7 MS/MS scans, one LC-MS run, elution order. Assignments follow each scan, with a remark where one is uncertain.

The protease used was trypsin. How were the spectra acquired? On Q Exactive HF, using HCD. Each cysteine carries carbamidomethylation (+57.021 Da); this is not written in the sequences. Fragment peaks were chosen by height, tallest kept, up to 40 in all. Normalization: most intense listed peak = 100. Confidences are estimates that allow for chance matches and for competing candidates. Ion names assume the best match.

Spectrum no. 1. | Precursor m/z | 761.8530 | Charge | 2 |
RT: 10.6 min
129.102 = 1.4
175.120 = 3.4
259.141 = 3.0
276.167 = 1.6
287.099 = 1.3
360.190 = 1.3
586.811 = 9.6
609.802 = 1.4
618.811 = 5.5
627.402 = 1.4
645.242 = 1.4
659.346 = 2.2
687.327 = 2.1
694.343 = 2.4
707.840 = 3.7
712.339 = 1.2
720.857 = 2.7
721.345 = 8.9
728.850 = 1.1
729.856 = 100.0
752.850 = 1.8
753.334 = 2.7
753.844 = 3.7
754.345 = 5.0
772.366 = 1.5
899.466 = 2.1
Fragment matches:
y1	175.120
y2	276.167
y11^2+	618.811
b3	287.099
y2-NH3	259.141
y3-NH3	360.190
y7-CH4SO	659.346
y11-CH4SO^2+	586.811
y11-H2O^2+	609.802
p-CH4SO^2+	729.856
p-H2O^2+	752.850
p-NH3^2+	753.334
Top candidate: NGDQQTRAM(ox)AGTTR (60%); else other (40%)

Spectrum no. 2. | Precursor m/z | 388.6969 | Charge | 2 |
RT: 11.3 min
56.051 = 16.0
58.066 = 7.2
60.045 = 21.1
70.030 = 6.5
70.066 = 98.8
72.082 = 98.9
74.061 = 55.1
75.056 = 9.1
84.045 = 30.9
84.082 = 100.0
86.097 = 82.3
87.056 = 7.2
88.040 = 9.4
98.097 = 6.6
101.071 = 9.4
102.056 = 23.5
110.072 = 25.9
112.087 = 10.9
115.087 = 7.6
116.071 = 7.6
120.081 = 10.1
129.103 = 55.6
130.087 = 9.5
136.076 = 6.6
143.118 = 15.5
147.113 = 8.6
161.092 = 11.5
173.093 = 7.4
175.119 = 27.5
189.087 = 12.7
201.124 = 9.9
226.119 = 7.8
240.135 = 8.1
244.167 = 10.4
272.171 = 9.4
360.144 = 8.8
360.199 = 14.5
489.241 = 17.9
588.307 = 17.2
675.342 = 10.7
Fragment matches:
y1	175.119
y3	360.199
y4	489.241
y5	588.307
y6	675.342
b2	189.087
a1	74.061
a2	161.092
imm(S)	60.045
imm(V)	72.082
imm(E-H2O)	84.045
imm(N)	87.056
imm(E)	102.056
imm(R-NH3)	112.087
Top candidate: TSVENAR (99%)

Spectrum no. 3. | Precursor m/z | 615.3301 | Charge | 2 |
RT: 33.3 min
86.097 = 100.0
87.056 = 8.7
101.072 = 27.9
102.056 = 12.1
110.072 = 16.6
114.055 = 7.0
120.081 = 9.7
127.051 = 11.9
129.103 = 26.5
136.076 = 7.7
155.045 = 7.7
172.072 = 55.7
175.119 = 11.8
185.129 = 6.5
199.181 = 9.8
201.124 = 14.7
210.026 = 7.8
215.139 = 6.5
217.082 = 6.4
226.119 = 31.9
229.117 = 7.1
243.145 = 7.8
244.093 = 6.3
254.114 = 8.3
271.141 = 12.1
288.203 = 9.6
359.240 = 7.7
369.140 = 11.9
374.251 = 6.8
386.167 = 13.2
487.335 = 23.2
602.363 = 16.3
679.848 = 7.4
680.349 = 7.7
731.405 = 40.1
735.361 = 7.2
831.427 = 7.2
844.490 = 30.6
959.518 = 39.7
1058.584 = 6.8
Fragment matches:
y3	374.251
y4	487.335
y5	602.363
y6	731.405
y7	844.490
y8	959.518
y9	1058.584
b2	172.072
b3	271.141
b4	386.167
y1-H2O	129.103
y2-NH3	201.124
b2-NH3	155.045
b3-NH3	254.114
b4-NH3	369.140
a3	243.145
DI internal	229.117
imm(L/I)	86.097
imm(N)	87.056
imm(E)	102.056
Top candidate: GNVDIEDLRAK (99%)

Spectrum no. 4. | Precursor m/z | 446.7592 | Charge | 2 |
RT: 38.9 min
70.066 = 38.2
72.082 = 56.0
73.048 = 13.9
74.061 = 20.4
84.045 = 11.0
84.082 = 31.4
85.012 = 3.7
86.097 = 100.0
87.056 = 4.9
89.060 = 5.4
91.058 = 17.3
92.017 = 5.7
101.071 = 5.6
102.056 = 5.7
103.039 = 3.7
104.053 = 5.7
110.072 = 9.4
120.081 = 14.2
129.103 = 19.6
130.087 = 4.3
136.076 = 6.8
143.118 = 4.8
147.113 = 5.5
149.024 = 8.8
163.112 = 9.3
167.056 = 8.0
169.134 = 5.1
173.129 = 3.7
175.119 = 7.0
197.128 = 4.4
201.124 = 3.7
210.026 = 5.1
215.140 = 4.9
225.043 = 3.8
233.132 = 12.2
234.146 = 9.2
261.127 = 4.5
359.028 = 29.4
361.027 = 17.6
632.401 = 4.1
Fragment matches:
y1	147.113
y2	234.146
y6	632.401
b2	261.127
y1-H2O	129.103
y1-NH3	130.087
y4-NH3^2+	201.124
b2-CH4SO	197.128
a2	233.132
imm(T)	74.061
imm(K-NH3)	84.082
imm(L/I)	86.097
imm(M)	104.053
Top candidate: M(ox)LTIALSK (90%)

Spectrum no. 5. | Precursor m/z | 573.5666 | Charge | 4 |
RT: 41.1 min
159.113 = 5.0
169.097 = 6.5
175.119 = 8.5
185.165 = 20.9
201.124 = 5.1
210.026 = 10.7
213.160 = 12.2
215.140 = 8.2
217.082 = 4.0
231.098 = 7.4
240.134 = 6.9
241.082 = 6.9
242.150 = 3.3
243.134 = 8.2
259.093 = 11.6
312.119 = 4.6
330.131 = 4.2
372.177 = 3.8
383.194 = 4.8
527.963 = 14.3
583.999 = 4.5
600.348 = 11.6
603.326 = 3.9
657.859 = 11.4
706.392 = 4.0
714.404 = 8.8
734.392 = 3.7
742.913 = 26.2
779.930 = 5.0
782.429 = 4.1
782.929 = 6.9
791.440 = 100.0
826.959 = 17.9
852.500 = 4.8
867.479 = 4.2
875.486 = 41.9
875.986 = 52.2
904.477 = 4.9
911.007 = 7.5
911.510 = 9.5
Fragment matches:
y1	175.119
y10^2+	600.348
y11^2+	657.859
y12^2+	714.404
y13^2+	742.913
y14^2+	791.440
y14^3+	527.963
y15^2+	826.959
y16^2+	875.486
y16^3+	583.999
y17^2+	911.007
b2	213.160
y14-H2O^2+	782.429
y14-NH3^2+	782.929
a2	185.165
AP internal	169.097
LE-CO internal	215.140
EE-CO internal	231.098
APA internal	240.134
EE-H2O internal	241.082
LE internal	243.134
EE internal	259.093
EEA-H2O internal	312.119
EEA internal	330.131
LEE internal	372.177
PGLD internal	383.194
y16^2+ M+1	875.986
y17^2+ M+1	911.510
Top candidate: VLEEAPAPGLDEKARQEVLAR (99%)

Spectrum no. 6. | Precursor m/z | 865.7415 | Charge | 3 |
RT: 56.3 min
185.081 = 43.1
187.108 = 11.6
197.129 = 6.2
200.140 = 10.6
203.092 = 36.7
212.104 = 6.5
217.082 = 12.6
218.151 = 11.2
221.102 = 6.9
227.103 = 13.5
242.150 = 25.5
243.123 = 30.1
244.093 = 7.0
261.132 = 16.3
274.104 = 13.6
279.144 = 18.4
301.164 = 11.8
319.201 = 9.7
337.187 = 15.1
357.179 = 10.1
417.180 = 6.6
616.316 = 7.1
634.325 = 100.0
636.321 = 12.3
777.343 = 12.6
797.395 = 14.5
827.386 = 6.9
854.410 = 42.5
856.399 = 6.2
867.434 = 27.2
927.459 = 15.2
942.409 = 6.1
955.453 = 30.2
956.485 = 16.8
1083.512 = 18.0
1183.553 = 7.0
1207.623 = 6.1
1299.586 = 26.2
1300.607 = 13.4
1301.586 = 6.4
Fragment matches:
y2	218.151
y3	319.201
y6	634.325
y7	797.395
y8	854.410
y9	955.453
y11	1083.512
y13	1299.586
b2	242.150
b3	357.179
b7	777.343
b10	1183.553
y2-H2O	200.140
y6-H2O	616.316
SE internal	217.082
QD internal	244.093
SEG internal	274.104
PSMT internal	417.180
Top candidate: IQDGEYAKMFISEGATGYPSMTAK (99%)

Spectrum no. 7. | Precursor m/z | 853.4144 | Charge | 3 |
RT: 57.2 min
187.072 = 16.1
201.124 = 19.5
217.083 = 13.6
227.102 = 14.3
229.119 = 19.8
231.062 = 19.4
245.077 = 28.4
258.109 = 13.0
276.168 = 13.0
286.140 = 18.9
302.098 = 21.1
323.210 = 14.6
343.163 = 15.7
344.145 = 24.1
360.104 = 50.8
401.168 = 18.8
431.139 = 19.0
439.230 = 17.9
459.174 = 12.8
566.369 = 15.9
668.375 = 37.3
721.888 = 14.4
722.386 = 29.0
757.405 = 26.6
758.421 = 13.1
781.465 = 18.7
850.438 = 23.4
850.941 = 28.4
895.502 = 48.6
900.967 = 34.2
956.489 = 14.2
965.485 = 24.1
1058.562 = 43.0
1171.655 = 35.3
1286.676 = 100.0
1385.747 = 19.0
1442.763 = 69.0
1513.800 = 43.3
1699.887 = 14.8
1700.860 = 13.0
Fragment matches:
y2	276.168
y3	439.230
y5	668.375
y6	781.465
y7	895.502
y8	1058.562
y9	1171.655
y10	1286.676
y11	1385.747
y12	1442.763
y12^2+	721.888
y13	1513.800
y13^2+	757.405
y15^2+	850.438
y16^2+	900.967
y17^2+	965.485
b3	286.140
b4	401.168
AD internal	187.072
EV-CO internal	201.124
DE-CO internal	217.083
EV internal	229.119
DD internal	231.062
DE internal	245.077
GEA internal	258.109
ADD internal	302.098
AGVD internal	343.163
DEV internal	344.145
DDE internal	360.104
ADDE internal	431.139
DDEV internal	459.174
y15^2+ M+1	850.941
Top candidate: VADDEVETGEAGVDIYNLTKYTR (99%)